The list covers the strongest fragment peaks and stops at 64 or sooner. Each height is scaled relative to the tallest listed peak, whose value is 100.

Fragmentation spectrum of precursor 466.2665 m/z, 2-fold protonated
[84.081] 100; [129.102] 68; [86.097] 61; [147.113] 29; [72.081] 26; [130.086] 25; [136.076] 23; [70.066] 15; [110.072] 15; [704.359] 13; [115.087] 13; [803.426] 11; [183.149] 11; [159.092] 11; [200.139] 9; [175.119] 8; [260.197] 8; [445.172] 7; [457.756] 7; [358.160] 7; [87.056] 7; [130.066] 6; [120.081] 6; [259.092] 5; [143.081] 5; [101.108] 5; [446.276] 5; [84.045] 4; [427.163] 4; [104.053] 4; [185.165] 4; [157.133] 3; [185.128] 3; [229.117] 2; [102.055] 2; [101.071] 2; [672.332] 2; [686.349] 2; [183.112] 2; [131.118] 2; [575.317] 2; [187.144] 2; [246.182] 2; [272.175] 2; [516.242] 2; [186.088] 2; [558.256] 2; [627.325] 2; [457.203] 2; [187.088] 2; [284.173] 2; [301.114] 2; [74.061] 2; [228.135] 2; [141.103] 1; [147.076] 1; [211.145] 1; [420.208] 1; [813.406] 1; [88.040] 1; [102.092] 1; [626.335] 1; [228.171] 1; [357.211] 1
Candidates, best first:
1) KVEEWLK (secure, 99%)
Modifications: none
Elemental formula: C44H70N10O12
Intensity explained: 70%
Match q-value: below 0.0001
Measured neutral mass: 930.518 Da
Stretches of unproven order: none
Identified fragments:
[84.081] 100 (imm. K-NH3); [129.102] 68 (y1-H2O); [86.097] 61 (imm. L/I); [147.113] 29 (y1); [72.081] 26 (imm. V); [130.086] 25 (y1-NH3); [136.076] 23 (?); [70.066] 15 (?); [110.072] 15 (?); [704.359] 13 (y5); [115.087] 13 (?); [803.426] 11 (y6); [183.149] 11 (?); [159.092] 11 (imm. W); [200.139] 9 (?); [175.119] 8 (?); [260.197] 8 (y2); [445.172] 7 (int(EEW)); [457.756] 7 (precursor-NH3^2); [358.160] 7 (int(VEE)); [87.056] 7 (?); [130.066] 6 (?); [120.081] 6 (?); [259.092] 5 (?); [143.081] 5 (?); [101.108] 5 (a1); [446.276] 5 (y3); [84.045] 4 (imm. E-H2O); [427.163] 4 (int(EEW-H2O)); [104.053] 4 (?); [185.165] 4 (?); [157.133] 3 (?); [185.128] 3 (?); [229.117] 2 (?); [102.055] 2 (imm. E); [101.071] 2 (?); [672.332] 2 (b5); [686.349] 2 (y5-H2O); [183.112] 2 (?); [131.118] 2 (?); [575.317] 2 (y4); [187.144] 2 (?); [246.182] 2 (?); [272.175] 2 (?); [516.242] 2 (?); [186.088] 2 (?); [558.256] 2 (int(EEWL)); [627.325] 2 (?); [457.203] 2 (?); [187.088] 2 (?); [284.173] 2 (?); [301.114] 2 (?); [74.061] 2 (?); [228.135] 2 (?); [141.103] 1 (?); [147.076] 1 (?); [211.145] 1 (b2-NH3); [420.208] 1 (?); [813.406] 1 (?); [88.040] 1 (?); [102.092] 1 (?); [626.335] 1 (?); [228.171] 1 (b2); [357.211] 1 (b3)

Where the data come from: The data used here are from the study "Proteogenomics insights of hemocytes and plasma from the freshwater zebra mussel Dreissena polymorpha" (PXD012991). The sample material stems from Dreissena polymorpha. Protease used: trypsin. Instrument = Q Exactive.